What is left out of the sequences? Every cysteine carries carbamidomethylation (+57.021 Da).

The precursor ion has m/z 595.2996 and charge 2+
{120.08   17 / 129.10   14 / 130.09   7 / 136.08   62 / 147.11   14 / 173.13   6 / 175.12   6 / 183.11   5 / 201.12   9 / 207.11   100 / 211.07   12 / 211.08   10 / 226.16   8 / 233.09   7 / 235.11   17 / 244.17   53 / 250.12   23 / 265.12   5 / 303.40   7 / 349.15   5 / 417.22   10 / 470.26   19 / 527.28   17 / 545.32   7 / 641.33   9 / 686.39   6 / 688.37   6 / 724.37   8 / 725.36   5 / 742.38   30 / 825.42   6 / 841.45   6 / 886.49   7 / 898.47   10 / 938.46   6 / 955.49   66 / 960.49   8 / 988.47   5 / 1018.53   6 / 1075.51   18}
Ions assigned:
120.08 → imm. F
129.10 → y1-H2O+
130.09 → y1-NH3+
147.11 → y1+
173.13 → int. VT-CO
183.11 → int. VT-H2O
201.12 → int. VT
207.11 → a2+
235.11 → b2+
349.15 → b4+
470.26 → y4+
527.28 → y5+
641.33 → y6+
724.37 → y7-H2O+
725.36 → y7-NH3+
742.38 → y7+
841.45 → y8+
898.47 → y9+
938.46 → y10-NH3+
955.49 → y10+
ID: SFGGVTNGPPEK
Confidence: probable
Lower-ranked matches: SFGGVTNGPEPK [unlikely]
Elemental formula: C52H80N14O18; Precursor mass error: +6.0 ppm; Intensity explained: 58%; Bonds covered: 8 of 11; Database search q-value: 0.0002

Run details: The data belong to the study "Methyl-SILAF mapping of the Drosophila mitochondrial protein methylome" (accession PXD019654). This one is from Drosophila melanogaster. The sample was digested using trypsin. Spectra were acquired by HCD fragmentation.